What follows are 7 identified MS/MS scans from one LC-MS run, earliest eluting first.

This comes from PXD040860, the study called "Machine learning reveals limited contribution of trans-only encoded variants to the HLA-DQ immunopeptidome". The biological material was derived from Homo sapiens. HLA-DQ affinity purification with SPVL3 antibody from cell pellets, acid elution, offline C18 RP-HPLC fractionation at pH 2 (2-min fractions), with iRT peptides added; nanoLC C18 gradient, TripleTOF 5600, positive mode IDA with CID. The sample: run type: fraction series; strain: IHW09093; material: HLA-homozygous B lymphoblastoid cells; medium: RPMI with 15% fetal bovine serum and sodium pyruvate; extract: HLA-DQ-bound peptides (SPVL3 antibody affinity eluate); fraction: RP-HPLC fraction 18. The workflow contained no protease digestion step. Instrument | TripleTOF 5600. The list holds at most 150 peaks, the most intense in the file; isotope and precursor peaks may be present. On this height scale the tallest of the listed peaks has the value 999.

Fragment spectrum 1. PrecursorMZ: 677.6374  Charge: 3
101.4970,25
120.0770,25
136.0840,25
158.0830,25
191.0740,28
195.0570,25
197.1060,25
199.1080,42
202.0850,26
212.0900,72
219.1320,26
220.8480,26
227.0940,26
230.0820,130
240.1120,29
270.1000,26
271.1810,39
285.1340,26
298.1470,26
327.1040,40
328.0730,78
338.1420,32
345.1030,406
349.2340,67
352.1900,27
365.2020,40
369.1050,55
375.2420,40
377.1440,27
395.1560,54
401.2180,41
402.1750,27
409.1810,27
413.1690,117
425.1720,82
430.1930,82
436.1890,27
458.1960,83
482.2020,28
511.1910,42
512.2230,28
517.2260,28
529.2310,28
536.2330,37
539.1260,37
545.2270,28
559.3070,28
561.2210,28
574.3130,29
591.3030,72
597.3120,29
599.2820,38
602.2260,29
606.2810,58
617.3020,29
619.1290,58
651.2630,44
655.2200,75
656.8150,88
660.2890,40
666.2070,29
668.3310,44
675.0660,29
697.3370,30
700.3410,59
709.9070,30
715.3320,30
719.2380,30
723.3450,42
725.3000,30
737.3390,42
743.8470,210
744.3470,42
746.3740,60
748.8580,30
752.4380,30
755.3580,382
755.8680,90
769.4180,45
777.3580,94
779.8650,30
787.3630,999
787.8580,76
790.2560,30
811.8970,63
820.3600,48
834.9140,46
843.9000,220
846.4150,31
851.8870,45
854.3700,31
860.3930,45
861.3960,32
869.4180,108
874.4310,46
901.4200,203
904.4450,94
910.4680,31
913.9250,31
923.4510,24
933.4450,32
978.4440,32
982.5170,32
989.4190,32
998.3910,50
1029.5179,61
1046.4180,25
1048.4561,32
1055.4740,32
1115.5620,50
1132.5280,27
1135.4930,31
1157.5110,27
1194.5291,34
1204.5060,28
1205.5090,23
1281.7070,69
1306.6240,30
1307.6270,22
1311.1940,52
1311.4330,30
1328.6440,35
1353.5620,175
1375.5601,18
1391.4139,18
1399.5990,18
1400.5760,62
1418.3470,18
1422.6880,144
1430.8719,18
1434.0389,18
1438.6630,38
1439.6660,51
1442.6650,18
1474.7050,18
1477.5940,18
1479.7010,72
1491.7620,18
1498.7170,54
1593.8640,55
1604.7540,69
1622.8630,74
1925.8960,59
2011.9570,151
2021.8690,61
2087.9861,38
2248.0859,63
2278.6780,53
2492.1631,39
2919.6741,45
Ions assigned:
375.2420	y3 +SLR
591.3030	y5 +SE
606.2810	y10++
656.8150	y11++ +T
700.3410	y12++ +S
743.8470	y13++ +S
787.3630	y14++ +S
843.9000	y15++ +I
901.4200	y16++ +D
230.0820	b2 +DN
345.1030	b3 +D
458.1960	b4 +I
545.2270	b5 +S
820.3600	b8 +SST
271.1810	y2-NH3
904.4450	y8-CH4SO
1194.5291	y10-NH3
668.3310	y12-CH4SO++
1422.6880	y13-CH4SO
755.3580	y14-CH4SO++
811.8970	y15-CH4SO++
834.9140	y15-H2O++
869.4180	y16-CH4SO++
327.1040	b3-H2O
328.0730	b3-NH3
1046.4180	b10-NH3
202.0850	a2
430.1930	a4
517.2260	a5
744.3470	y13++ iso1
755.8680	y14-CH4SO++ iso1
787.8580	y14++ iso1
Peptide: DNDISSSTSRTM[+15.9949]ESESLR, very high, 99%
Precursor mass error: +2.2 ppm; Matched intensity: 46%; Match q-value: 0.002; Precursor neutral mass: 2029.890 Da

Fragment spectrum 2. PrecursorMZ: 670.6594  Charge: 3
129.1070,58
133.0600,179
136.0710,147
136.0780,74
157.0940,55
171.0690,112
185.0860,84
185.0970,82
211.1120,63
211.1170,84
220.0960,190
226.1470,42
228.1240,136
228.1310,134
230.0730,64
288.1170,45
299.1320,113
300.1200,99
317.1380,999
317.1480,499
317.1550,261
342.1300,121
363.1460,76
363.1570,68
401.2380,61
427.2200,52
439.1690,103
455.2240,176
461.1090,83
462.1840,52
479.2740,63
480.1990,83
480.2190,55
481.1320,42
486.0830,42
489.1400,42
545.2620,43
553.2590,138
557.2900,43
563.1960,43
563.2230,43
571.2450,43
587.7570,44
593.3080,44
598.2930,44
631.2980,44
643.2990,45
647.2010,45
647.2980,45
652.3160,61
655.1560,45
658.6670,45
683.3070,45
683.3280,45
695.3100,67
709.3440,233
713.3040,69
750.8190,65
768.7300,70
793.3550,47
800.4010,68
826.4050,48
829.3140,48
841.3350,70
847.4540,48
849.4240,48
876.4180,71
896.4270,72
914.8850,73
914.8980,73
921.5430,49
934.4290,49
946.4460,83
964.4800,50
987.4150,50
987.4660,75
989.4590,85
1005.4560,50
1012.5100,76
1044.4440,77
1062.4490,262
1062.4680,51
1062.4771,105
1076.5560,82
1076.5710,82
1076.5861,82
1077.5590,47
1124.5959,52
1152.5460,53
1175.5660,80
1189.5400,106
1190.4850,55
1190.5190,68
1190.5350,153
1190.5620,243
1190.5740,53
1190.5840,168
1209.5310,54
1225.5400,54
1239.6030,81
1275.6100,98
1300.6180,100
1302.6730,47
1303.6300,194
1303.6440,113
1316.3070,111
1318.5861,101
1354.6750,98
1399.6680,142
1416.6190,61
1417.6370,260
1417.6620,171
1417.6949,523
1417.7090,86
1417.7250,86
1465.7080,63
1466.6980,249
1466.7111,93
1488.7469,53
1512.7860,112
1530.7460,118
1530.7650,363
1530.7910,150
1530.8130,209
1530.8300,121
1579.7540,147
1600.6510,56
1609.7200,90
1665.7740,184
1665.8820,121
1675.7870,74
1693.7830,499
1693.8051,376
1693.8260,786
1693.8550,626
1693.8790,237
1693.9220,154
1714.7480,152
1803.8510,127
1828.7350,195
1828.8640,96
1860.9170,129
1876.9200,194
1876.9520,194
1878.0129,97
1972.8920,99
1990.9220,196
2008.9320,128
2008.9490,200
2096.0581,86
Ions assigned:
133.0600	y1 +N
220.0960	y2 +S
317.1480	y3 +P
480.1990	y4 +Y
593.3080	y5 +I
934.4290	y8 +PED
228.1310	b2 +VQ
1076.5560	b9
1302.6730	b11 +PE
1417.6620	b12 +D
709.3440	b12++
1530.7460	b13 +I
1693.8260	b14 +Y
299.1320	y3-H2O
300.1200	y3-NH3
462.1840	y4-H2O
1579.7540	y13-H2O
211.1120	b2-NH3
643.2990	b11-NH3++
1399.6680	b12-H2O
1512.7860	b13-H2O
1675.7870	b14-H2O
1860.9170	b16-NH3
342.1300	internal PED
136.0780	imm. Y
1077.5590	b9 iso1
Peptide: VQKGEYRTNPEDIYPSN, high, 90%
Precursor mass error: +3.6 ppm; Matched intensity: 21%; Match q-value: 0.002; Precursor neutral mass: 2008.956 Da

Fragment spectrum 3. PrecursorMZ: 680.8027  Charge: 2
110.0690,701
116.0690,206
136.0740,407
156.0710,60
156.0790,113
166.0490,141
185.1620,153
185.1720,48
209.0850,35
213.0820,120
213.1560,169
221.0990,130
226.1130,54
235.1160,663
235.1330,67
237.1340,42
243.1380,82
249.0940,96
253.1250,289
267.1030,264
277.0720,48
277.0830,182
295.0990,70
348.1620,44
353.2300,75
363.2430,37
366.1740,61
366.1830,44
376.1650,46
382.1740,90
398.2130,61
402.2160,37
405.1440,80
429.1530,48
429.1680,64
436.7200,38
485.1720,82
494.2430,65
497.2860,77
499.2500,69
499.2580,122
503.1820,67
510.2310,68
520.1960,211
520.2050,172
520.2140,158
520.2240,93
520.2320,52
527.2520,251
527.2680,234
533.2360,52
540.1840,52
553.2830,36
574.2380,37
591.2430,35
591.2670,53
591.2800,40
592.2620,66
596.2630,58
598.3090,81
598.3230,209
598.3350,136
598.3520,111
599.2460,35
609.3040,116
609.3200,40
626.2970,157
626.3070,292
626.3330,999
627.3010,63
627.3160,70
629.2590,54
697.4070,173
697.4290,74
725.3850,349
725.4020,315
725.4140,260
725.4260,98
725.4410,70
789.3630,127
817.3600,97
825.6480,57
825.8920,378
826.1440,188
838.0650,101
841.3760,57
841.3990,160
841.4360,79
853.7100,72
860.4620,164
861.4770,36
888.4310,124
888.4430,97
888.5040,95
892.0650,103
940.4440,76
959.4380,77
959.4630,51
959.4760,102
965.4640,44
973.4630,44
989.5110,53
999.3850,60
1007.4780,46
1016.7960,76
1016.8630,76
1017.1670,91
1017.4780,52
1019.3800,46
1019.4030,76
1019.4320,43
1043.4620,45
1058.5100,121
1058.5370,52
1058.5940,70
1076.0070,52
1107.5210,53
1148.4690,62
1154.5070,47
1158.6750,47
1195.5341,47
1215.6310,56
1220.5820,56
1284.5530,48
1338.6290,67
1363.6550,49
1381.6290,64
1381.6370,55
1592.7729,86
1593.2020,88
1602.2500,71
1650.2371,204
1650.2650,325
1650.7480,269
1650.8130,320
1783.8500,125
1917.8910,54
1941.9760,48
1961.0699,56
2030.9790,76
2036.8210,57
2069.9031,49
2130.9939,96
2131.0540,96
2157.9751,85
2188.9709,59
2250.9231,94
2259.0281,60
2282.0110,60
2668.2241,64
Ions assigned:
166.0490	y1 +M[+15.9949]
295.0990	y2 +E
520.2050	y4 +PQ
591.2430	y5 +A
1019.4030	y9
1148.4690	y10 +E
213.1560	b2 +VI
841.3990	b8
1195.5341	b11 +PQE
277.0830	y2-H2O
405.1440	y3-H2O
503.1820	y4-NH3
527.2520	y5-CH4SO
574.2380	y5-NH3
185.1620	a2
Peptide: VIEPDTDAPQEM[+15.9949], high, 90%
Precursor mass error: +3.3 ppm; Matched intensity: 10%; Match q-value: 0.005; Precursor neutral mass: 1359.591 Da

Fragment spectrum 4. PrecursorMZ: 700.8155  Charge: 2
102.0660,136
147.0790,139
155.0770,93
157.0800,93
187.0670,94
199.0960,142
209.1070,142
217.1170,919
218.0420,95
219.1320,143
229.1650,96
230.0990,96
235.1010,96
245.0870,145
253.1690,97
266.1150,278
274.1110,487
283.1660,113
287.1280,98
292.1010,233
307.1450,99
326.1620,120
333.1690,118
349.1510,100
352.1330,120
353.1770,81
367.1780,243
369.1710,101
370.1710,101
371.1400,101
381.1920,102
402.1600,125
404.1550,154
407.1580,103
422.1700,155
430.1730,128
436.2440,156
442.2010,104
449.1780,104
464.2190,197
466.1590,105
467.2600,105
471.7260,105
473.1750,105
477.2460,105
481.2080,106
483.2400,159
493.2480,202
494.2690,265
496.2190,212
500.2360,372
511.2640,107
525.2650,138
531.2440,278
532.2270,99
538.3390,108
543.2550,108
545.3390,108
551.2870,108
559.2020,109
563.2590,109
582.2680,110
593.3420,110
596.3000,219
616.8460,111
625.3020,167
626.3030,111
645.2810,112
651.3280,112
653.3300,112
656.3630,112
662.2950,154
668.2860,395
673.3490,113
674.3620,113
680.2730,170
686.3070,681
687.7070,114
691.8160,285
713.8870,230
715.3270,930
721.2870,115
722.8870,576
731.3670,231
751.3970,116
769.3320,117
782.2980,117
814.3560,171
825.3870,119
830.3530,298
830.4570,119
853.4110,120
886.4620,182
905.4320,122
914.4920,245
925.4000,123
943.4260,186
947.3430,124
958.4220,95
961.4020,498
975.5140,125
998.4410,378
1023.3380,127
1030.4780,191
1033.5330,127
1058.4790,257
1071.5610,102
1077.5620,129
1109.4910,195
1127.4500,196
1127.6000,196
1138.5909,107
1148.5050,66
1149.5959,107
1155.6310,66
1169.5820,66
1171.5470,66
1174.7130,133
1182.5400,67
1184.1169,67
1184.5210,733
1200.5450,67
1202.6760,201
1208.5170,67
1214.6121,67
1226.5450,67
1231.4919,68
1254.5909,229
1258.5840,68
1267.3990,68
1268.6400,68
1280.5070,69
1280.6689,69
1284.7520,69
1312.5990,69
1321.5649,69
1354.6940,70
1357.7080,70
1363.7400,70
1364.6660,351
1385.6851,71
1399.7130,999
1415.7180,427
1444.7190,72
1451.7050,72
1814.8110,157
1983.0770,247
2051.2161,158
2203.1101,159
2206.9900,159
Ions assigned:
217.1170	y2 +PT
531.2440	y5 +QEG
715.3270	y7 +PS
830.3530	y8 +D
943.4260	y9 +L
1030.4780	y10 +S
187.0670	b2 +EG
686.3070	b7
998.4410	b10 +PSQ
1127.4500	b11 +E
1184.5210	b12 +G
925.4000	y9-H2O
1254.5909	y13-NH3
266.1150	b3-H2O
668.2860	b7-H2O
1109.4910	b11-H2O
691.8160	prec-H2O++
402.1600	internal SQEG
442.2010	internal PSQE
500.2360	internal PSSLD
Peptide: EGPSSLDPSQEGPT, very high, 99%
Precursor mass error: +4.4 ppm; Matched intensity: 28%; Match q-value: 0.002; Precursor neutral mass: 1399.616 Da

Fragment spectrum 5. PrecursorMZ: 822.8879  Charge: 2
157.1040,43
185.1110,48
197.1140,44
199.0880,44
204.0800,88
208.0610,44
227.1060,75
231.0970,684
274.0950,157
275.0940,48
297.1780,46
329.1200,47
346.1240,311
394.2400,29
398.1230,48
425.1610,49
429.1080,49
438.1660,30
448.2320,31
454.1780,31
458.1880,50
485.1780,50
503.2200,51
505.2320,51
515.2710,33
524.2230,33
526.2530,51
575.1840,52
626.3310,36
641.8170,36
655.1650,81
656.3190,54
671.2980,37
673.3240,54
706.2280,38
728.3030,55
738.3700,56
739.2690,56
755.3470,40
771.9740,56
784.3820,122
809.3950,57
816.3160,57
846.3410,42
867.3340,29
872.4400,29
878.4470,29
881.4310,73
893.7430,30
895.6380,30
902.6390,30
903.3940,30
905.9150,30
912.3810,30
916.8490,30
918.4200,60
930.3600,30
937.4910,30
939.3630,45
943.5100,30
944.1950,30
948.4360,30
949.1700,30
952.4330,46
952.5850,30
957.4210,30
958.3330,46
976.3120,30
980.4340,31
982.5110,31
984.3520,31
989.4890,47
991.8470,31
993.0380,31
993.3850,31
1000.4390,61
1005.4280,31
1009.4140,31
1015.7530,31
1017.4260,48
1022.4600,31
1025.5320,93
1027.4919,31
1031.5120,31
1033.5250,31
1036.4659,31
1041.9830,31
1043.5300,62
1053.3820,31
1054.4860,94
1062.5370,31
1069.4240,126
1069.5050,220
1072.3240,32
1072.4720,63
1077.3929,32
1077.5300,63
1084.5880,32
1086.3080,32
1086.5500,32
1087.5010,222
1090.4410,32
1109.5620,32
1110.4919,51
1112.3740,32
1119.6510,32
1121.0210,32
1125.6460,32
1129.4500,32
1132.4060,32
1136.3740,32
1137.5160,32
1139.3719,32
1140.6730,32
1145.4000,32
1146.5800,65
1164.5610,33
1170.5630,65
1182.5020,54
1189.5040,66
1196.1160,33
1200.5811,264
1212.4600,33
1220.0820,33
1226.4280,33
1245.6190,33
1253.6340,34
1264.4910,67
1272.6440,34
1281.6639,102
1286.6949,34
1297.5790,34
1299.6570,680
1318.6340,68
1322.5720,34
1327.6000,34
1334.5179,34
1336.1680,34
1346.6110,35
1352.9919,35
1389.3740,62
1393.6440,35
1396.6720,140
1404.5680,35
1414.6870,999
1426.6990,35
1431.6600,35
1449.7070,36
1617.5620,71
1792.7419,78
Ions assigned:
231.0970	y2 +PD
346.1240	y3 +D
784.3820	b7
1000.4390	b9 +ES
1087.5010	b10 +S
1200.5811	b11 +L
1299.6570	b12 +V
1414.6870	b13 +D
1069.5050	b10-H2O
1281.6639	b12-H2O
641.8170	b12-NH3++
1396.6720	b13-H2O
Peptide: KPINTDDESSLVDPD, high, 90%
Precursor mass error: +5.2 ppm; Matched intensity: 39%; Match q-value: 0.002; Precursor neutral mass: 1643.761 Da

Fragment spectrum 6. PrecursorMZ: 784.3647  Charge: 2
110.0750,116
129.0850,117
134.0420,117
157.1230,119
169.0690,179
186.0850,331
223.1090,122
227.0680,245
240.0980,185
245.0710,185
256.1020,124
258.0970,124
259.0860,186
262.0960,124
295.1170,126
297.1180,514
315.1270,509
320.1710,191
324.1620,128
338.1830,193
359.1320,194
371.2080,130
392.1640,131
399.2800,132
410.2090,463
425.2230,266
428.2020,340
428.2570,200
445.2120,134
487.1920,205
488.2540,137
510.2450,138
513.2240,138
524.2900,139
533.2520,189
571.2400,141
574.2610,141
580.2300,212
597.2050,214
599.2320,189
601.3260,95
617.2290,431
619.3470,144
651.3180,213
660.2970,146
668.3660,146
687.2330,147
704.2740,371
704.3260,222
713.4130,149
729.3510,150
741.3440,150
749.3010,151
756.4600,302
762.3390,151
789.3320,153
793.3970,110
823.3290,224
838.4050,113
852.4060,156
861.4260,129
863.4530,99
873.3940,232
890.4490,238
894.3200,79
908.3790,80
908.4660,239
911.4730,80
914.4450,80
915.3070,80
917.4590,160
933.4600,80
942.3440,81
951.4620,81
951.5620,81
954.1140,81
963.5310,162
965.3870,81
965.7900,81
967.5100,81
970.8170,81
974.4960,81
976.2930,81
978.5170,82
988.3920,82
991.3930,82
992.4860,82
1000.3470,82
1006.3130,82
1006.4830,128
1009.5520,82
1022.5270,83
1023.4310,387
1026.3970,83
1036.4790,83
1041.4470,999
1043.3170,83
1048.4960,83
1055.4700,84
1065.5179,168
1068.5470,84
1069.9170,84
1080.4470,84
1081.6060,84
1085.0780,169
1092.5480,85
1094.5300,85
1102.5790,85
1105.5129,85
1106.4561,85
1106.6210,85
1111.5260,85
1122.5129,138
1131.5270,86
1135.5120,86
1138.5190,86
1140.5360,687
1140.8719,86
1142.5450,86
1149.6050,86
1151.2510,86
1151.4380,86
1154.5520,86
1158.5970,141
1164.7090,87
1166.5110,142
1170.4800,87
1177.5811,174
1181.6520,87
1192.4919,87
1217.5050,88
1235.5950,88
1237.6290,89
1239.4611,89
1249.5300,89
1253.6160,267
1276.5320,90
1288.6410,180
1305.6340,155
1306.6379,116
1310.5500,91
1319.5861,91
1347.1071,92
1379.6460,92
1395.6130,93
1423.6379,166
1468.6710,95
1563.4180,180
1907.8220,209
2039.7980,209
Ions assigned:
134.0420	y1 +D
262.0960	y2 +Q
617.2290	y5 +PEE
704.2740	y6 +S
1041.4470	y9 +SIH
1140.5360	y10 +V
1253.6160	y11 +L
315.1270	b3 +EGQ
428.2020	b4 +L
951.4620	b9
1048.4960	b10 +P
1177.5811	b11 +E
245.0710	y2-NH3
599.2320	y5-H2O
687.2330	y6-NH3
823.3290	y7-H2O
1023.4310	y9-H2O
1122.5129	y10-H2O
1235.5950	y11-H2O
297.1180	b3-H2O
410.2090	b4-H2O
510.2450	b5-NH3
933.4600	b9-H2O
1288.6410	b12-H2O
320.1710	internal SIH-H2O
338.1830	internal SIH
Peptide: EGQLVSIHSPEEQD, very high, 99%
Precursor mass error: -0.8 ppm; Matched intensity: 32%; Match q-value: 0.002; Precursor neutral mass: 1566.715 Da

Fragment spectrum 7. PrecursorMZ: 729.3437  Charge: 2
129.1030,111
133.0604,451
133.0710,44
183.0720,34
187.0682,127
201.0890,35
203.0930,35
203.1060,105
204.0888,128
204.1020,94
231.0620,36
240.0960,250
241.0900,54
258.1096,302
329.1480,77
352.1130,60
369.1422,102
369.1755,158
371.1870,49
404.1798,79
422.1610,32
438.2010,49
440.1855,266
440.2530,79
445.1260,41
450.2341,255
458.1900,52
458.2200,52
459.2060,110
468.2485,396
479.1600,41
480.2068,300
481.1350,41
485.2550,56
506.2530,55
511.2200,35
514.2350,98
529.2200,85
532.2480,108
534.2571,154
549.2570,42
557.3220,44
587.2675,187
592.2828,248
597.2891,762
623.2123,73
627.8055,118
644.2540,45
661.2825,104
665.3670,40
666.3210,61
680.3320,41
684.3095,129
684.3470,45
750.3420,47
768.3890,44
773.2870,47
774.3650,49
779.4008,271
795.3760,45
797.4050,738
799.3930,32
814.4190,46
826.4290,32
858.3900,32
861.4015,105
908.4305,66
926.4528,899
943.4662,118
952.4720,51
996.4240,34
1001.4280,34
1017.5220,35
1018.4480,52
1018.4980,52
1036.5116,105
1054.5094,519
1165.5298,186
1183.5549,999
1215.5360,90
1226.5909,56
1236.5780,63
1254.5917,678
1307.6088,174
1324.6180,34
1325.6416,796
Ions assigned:
133.0604	y1 +N
204.1020	y2 +A
404.1798	y4 +EA
532.2480	y5 +Q
661.2825	y6 +E
774.3650	y7 +L
861.4015	y8 +S
369.1755	b3 +[-17.0265]-QEK
468.2485	b4 +V
597.2891	b5 +E
684.3095	b6 +S
797.4050	b7 +L
926.4528	b8 +E
1054.5094	b9 +Q
1183.5549	b10 +E
592.2828	b10++
1254.5917	b11 +A
627.8055	b11++
1325.6416	b12 +A
187.0682	y2-NH3
258.1096	y3-NH3
514.2350	y5-H2O
644.2540	y6-NH3
450.2341	b4-H2O
666.3210	b6-H2O
779.4008	b7-H2O
908.4305	b8-H2O
1036.5116	b9-H2O
1165.5298	b10-H2O
1236.5780	b11-H2O
1307.6088	b12-H2O
440.2530	a4
1226.5909	a11
201.0890	internal EA
329.1480	internal QEA
458.1900	internal EQEA
458.2200	internal SLEQ
459.2060	internal ESLE
Peptide: [-17.0265]-QEKVESLEQEAAN, very high, 99%
Precursor mass error: +3.2 ppm; Matched intensity: 74%; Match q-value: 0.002; Precursor neutral mass: 1456.673 Da